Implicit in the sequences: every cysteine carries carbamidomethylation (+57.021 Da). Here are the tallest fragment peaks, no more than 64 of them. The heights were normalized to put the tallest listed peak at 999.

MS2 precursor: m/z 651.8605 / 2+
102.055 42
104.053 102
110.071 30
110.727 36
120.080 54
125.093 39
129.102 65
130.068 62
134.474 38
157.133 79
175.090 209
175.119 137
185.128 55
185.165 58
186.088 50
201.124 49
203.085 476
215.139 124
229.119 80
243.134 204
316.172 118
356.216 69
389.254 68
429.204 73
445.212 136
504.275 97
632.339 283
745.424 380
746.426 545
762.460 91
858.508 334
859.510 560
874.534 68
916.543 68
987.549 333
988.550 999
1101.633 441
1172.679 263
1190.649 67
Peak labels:
y1 +R: 175.119
y3 +TL: 389.254
y4 +D: 504.275
y5 +Q: 632.339
y6 +L: 745.424
y7 +L: 858.508
y8 +E: 987.549
b2 +MA: 203.085
b3 +I: 316.172
b4 +E: 445.212
a2: 175.090
internal-IEL: 356.216
Imm-E: 102.055
Imm-M: 104.053
ID: MAIELLQDTLR
Confidence: almost certain
Precursor error: +3.9 ppm; Intensity explained: 40%; Cleavages seen: 8 of 10; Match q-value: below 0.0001

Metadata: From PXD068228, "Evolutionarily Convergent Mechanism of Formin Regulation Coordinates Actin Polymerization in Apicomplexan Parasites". Biological source: Toxoplasma gondii ME49. Experimental condition: strain: ME49; extract: in-gel tryptic digest. Digestion was done with trypsin. Acquisition instrument: Orbitrap Eclipse.